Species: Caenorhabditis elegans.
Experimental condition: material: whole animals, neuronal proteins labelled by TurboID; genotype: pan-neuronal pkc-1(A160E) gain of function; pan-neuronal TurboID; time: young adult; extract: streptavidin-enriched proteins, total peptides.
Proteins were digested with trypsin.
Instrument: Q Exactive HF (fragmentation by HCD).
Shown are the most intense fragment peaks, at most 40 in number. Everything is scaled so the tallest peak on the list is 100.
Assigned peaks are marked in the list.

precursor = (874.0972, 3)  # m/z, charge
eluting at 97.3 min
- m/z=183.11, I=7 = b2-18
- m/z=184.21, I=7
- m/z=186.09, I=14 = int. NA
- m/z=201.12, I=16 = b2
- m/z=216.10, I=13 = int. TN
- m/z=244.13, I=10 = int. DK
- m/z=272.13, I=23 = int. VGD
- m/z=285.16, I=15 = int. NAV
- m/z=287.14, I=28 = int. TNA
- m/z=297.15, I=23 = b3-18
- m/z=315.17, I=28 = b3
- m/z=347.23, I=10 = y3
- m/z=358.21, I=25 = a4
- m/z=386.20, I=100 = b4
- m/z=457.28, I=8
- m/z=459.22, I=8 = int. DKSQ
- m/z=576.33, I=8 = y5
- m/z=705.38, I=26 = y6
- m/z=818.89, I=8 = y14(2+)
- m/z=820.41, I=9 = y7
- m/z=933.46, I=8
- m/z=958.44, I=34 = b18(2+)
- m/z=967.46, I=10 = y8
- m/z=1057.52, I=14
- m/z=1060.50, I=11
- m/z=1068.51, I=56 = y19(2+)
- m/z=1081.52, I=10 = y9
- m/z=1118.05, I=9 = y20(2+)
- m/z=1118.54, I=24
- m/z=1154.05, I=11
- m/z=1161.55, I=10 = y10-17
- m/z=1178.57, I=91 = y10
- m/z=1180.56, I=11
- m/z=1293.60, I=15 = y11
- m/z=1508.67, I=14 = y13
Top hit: VTNAVGDVIDKSQDPNFDEQTSLK
Posterior probability: 99%
Other possibilities: none found
Precursor mass error: +1.3 ppm
Protein: 2-oxoisovalerate dehydrogenase subunit alpha, mitochondrial (bckd-1A, O45924)
Residues: 64-87
Species: Caenorhabditis elegans
Precursor neutral mass: 2619.270 Da
Order taken from the database: V1-T2, G6-D10, S12-Q13, Q20-T21, S22-K24